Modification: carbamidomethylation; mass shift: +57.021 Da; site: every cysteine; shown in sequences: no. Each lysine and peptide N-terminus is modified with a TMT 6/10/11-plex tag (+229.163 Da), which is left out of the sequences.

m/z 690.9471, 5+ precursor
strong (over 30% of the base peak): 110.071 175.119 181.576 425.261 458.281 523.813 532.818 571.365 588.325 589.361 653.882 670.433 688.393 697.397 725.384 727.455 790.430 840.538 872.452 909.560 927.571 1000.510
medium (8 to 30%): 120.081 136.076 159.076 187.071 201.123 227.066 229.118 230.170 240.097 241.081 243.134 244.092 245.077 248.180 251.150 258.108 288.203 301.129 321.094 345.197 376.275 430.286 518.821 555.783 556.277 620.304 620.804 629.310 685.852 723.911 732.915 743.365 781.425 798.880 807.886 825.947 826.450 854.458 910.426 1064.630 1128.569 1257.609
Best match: DILVGLSHLESADAGEEDLEQQFHYHLR
How sure: very high, 99%
Modified residues: only the fixed ones; Chemical formula: C149[13C]4H233N40[15N]O50; Theoretical neutral mass: 3449.7055 Da; Mass error: -1.8 ppm; Matched intensity: 92%; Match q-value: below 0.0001; Protein: Mid1-interacting protein 1 (Mid1ip1, Q9CQ20); Position in protein: 124-151; Neutral mass: 3449.699 Da
Ion assignments: 110.071 = H immonium, 120.081 = F immonium, 136.076 = Y immonium, 159.076 = internal-SA, 175.119 = y1+, 187.071 = internal-AD, 201.123 = internal-LS, 227.066 = internal-ED-H2O, 229.118 = internal-DL, 230.170 = intact tag, 240.097 = internal-EQ-H2O, 243.134 = internal-LE, 244.092 = internal-DAG, 245.077 = internal-ED, 251.150 = internal-HL, 258.108 = internal-EQ, 288.203 = y2+, 301.129 = internal-HY, 345.197 = b1+, 425.261 = y3+, 430.286 = a2+, 458.281 = b2+, 523.813 = b8-H2O++, 532.818 = b8++, 556.277 = y8-NH3++, 571.365 = b3+, 588.325 = y4+, 589.361 = b9++, 620.304 = y9-H2O++, 620.804 = y9-H2O++ isotope, 629.310 = y9++, 653.882 = b10++, 670.433 = b4+, 685.852 = y10++, 688.393 = b11-H2O++, 697.397 = b11++, 723.911 = b12-H2O++, 725.384 = y5+, 727.455 = b5+, 732.915 = b12++, 743.365 = y11++, 781.425 = b13-H2O++, 790.430 = b13++, 798.880 = y12-H2O++, 807.886 = y12++, 825.947 = b14++, 826.450 = b14++ isotope, 840.538 = b6+, 854.458 = b15++, 872.452 = y6+, 909.560 = b7-H2O+, 927.571 = b7+, 1000.510 = y7+, 1064.630 = b8+, 1128.569 = y8+, 1257.609 = y9+

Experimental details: Sampled organism(s): Mus musculus. Experimental condition: strain: C57BL/6J background; material: hippocampus; time: postnatal day 20; extract: total proteome (phospho-enrichment flow-through), high-pH reversed-phase fraction; tmt mix: 5 control and 5 Ndr1/2 double knockout hippocampi; fraction: high-pH fraction 4. The peptides come from proteins digested with trypsin. Spectra were acquired by HCD fragmentation; the instrument was Orbitrap Eclipse.